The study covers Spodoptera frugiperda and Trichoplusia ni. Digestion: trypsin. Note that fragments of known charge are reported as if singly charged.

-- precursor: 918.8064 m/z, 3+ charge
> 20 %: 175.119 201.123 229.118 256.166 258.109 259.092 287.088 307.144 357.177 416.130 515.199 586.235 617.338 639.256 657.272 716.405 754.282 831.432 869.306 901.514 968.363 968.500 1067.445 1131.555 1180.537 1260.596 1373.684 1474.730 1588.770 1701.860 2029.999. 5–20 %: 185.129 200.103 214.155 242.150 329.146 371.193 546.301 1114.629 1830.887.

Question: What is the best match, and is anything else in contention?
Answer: VEQIAAIAQELNTLEYHDVASVNAR (prob. 99%)

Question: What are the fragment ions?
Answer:
b3+: 357.177
y10+: 1131.555
y11+: 1260.596
y18+: 2029.999
b2+: 229.118
y8+: 831.432
y14+: 1588.770
y7+: 716.405
y9+: 968.500
y13+: 1474.730
y12+: 1373.684
y6+: 617.338
int(IAA): 256.166
int(EQ): 258.109
a2+: 201.123
y1+: 175.119
y15+: 1701.860
int(IA): 185.129
y5+: 546.301
int(QI-CO): 214.155
int(AQ): 200.103
y16+: 1830.887
int(QI): 242.150
int(EQI): 371.193
int(AQE): 329.146

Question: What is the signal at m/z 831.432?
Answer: m/z 831.432 = y8+; the last 8 residues (DVASVNAR), charge 1+.

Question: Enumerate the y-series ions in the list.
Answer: y1, y5, y6, y7, y8, y9, y10, y11, y12, y13, y14, y15, y16 and y18.

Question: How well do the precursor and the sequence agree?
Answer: Calculation gives m/z 918.8068, hence an error of -0.4 ppm.

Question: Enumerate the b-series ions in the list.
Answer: b2 and b3.